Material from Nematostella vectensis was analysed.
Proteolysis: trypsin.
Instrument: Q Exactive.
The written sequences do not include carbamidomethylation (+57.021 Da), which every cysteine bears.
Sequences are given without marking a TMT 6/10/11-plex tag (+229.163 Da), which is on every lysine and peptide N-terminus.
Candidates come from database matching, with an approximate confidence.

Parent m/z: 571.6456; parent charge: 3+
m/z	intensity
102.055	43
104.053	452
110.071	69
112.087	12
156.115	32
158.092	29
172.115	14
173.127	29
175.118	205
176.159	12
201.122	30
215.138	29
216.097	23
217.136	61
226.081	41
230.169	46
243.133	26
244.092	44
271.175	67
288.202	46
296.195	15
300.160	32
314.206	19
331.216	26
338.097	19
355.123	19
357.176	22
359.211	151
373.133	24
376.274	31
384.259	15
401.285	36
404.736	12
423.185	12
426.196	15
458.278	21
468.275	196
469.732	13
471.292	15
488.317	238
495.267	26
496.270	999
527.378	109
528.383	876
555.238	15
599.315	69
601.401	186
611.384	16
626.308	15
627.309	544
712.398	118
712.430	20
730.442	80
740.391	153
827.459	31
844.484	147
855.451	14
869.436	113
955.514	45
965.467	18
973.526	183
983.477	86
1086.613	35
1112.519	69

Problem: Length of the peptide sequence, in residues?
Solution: Residue count: 12.

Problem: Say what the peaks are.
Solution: 175.118 y1; 288.202 y2; 401.285 y3; 488.317 y4; 601.401 y5; 730.442 y6; 844.484 y7; 973.526 y8; 1086.613 y9; 359.211 b1; 496.270 b2; 627.309 b3; 740.391 b4; 869.436 b5; 983.477 b6; 1112.519 b7; 158.092 y1-NH3; 271.175 y2-NH3; 384.259 y3-NH3; 471.292 y4-NH3; 712.430 y6-H2O; 827.459 y7-NH3; 955.514 y8-H2O; 965.467 b6-H2O; 331.216 a1; 468.275 a2; 599.315 a3; 712.398 a4; 173.127 internal IS-CO; 201.122 internal IS; 215.138 internal IE-CO; 216.097 internal EN-CO; 226.081 internal EN-H2O; 243.133 internal IE; 244.092 internal EN; 296.195 internal ISI-H2O; 314.206 internal ISI; 355.123 internal ENE-H2O; 357.176 internal IEN; 373.133 internal ENE; 102.055 E immonium; 104.053 M immonium; 110.071 H immonium; 112.087 R-NH3 immonium; 230.169 intact tag

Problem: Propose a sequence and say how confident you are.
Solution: {"EHMIENEISILR": "very high, 99%"}

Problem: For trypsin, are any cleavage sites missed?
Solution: Missed cleavages: none.

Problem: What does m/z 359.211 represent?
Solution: It is b1 at m/z 359.211: the first residue (E), charge 1+.